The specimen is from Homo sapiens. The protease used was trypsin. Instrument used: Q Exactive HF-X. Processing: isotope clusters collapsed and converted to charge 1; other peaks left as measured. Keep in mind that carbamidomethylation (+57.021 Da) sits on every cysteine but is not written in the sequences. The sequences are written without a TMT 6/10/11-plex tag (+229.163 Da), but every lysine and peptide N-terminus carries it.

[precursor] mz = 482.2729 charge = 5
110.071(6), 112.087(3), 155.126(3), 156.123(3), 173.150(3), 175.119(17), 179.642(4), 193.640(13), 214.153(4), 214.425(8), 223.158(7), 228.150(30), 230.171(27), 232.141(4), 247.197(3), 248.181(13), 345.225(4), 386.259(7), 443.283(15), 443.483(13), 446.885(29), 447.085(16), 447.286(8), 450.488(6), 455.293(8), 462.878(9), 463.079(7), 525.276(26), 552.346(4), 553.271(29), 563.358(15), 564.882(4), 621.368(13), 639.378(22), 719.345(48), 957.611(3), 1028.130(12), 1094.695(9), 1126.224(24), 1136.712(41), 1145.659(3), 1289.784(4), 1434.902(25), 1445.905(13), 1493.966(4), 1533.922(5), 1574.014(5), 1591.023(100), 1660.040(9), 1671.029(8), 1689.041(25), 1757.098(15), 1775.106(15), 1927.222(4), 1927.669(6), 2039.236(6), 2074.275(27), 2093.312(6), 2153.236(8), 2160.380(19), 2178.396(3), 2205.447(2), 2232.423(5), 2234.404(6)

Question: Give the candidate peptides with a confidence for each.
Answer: RS[+79.9663]PS[+79.9663]PKPTKVHIGR
Probability correct: 0.99
Other possibilities: nothing close

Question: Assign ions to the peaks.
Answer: 175.119 -> y1 +R, 232.141 -> y2 +G, 345.225 -> y3 +I, 1136.712 -> y8, 1493.966 -> y9 +K, 1591.023 -> y10 +P, 193.640 -> b1(2+) +R, 553.271 -> b2 +S[+79.9663], 1660.040 -> y11-H3PO4, 1757.098 -> y12-H3PO4, 455.293 -> b2-H3PO4, 228.150 -> b2-H3PO4(2+), 552.346 -> b3-H3PO4, 719.345 -> b4-H3PO4, 525.276 -> a2, 110.071 -> H immonium, 112.087 -> R-NH3 immonium, 230.171 -> whole tag

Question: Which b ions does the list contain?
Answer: b1 and b2.

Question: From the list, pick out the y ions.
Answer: y1, y2, y3, y8, y9 and y10.

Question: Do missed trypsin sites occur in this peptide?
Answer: 2 missed: after R1 and K9.

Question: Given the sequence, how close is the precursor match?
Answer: The mass error is +0.4 ppm, as the calculated m/z is 482.2727.